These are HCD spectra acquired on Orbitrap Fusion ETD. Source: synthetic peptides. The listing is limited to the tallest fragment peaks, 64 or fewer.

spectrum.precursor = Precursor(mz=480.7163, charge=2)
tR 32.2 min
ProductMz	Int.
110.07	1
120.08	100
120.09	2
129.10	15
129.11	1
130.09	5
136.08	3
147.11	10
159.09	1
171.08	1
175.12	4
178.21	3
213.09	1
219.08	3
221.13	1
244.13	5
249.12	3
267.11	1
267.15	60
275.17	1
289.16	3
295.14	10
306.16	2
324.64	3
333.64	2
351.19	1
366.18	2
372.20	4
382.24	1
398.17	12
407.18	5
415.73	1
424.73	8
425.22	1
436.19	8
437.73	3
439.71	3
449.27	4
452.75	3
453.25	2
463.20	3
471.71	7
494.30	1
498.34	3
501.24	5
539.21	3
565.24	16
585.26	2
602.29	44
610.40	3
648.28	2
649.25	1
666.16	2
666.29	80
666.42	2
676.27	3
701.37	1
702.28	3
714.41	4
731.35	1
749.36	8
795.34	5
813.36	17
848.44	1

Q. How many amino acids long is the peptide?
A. Peptide length = 7 residues.

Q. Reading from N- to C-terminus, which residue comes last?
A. That is arginine (R).

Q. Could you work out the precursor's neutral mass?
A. It is 959.418 Da, since (m/z − 1.00728) × 2 gives that value.

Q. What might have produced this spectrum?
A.
1. FFTEM(ox)NR (99%)

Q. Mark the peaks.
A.
- y1, 175.12
- y2, 289.16
- y3, 436.19
- y4, 565.24
- y5, 666.29
- y5²⁺, 333.64
- y6, 813.36
- y6²⁺, 407.18
- b2, 295.14
- y3-CH4SO, 372.20
- y4-CH4SO, 501.24
- y5-CH4SO, 602.29
- y5-H2O, 648.28
- y5-NH3, 649.25
- y5-H2O²⁺, 324.64
- y6-CH4SO, 749.36
- y6-H2O, 795.34
- y6-H2O²⁺, 398.17
- a2, 267.15
- precursor-H2O²⁺, 471.71
- FT-CO internal, 221.13
- FT internal, 249.12
- F immonium, 120.08
- R immonium, 129.11

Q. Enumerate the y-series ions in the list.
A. y1, y2, y3, y4, y5 and y6.

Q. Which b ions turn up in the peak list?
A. b2.

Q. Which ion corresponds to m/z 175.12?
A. m/z 175.12, ion y1, the last residue (R), charge 1+.

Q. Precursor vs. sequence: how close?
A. Calculation gives m/z 480.7158, hence an error of +1.0 ppm.